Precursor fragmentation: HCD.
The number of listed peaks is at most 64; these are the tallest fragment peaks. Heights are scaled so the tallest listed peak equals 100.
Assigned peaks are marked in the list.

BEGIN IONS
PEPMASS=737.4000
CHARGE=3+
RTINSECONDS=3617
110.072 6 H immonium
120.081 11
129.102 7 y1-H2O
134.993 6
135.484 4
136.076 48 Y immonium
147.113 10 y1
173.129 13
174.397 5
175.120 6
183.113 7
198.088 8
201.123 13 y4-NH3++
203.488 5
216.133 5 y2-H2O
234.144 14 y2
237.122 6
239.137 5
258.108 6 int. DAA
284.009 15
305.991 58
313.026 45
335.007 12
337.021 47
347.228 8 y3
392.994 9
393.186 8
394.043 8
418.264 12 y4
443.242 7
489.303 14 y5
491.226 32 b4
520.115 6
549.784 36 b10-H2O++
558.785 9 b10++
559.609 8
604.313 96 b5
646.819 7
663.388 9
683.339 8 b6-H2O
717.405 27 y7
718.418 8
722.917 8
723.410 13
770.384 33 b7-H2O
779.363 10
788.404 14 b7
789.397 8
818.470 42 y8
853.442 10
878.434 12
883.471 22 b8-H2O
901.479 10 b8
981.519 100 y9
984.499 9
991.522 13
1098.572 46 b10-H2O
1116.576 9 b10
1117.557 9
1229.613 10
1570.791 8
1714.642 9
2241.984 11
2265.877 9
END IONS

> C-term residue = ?
The residue is lysine (K).

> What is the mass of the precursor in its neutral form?
It is 2209.178 Da, since (m/z − 1.00728) × 3 gives that value.

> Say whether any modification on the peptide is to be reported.
Yes; cyclisation to pyroglutamate on the N-terminus.

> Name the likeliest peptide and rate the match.
(-17.03)-QLHEIPSLQSIYTLDAAISK - highly likely, 90%

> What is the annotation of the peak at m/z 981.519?
The annotation at m/z 981.519 is y9, which stands for the last 9 residues (YTLDAAISK), charge 1+.